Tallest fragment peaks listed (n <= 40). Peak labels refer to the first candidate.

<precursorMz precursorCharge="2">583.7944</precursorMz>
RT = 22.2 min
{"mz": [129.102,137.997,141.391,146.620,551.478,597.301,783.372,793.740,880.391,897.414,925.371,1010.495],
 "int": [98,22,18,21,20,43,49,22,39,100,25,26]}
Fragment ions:
| m/z | ion |
|---|---|
| 597.301 | y4 |
| 783.372 | y6 +GE |
| 897.414 | y7 +N |
| 1010.495 | y8 +I |
| 880.391 | y7-NH3 |
| 129.102 | a2 |
Likeliest peptide: GVINGETWYK [good]
PTMs: none | Monoisotopic mass: 1165.5768 Da | Precursor mass error: -2.2 ppm | Matched intensity: 73% | Bonds covered: 4 of 9 | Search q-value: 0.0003 | Source protein: ABC transporter substrate-binding protein (CPZ25_014725, A0A4P9CAC2) | Protein positions: 534-543 | Organism: Eubacterium maltosivorans

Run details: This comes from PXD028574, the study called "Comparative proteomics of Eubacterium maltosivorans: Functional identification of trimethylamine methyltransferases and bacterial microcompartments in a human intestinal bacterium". The material is from Eubacterium maltosivorans. The sample: material: cells; medium: basal medium with 2.5 g/L peptone and 2.5 g/L yeast extract; treatment: carnitine; dose: 20 mM; time: late exponential phase. Proteolysis: trypsin. Instrument: Orbitrap Exploris 480 (fragmentation by HCD).